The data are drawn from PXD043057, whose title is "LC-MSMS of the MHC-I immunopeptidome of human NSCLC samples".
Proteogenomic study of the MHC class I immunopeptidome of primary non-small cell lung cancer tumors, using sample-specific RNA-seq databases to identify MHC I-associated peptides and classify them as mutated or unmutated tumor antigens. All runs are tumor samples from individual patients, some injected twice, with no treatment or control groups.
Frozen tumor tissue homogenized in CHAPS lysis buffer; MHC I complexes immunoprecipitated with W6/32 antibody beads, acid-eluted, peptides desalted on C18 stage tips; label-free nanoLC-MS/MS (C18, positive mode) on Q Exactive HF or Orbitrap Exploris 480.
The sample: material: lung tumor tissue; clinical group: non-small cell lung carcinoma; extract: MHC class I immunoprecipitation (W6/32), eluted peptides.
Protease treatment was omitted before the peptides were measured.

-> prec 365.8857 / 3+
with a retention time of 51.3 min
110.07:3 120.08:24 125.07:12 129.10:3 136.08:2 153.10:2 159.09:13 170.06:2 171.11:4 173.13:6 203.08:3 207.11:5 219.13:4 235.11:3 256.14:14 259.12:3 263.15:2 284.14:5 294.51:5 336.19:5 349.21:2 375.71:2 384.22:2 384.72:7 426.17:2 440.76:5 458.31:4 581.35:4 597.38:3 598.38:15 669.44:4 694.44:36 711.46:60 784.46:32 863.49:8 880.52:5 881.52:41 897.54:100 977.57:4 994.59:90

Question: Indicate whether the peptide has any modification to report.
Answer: Nope.

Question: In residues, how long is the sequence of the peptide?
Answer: Its length is 9 residues.

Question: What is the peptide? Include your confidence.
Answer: TPWPRGRLL
Probability correct: 99%

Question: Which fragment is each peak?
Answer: 159.09 immonium W, 171.11 a2, 256.14 internal-PW-CO, 284.14 internal-PW, 440.76 y7-NH3^2, 458.31 y4, 597.38 y5-NH3, 694.44 y6-NH3, 711.46 y6, 880.52 y7-NH3, 897.54 y7, 977.57 y8-NH3, 994.59 y8

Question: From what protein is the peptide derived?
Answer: Iron-sulfur cluster assembly 2 homolog, mitochondrial (ISCA2, Q86U28), residues 18 to 26.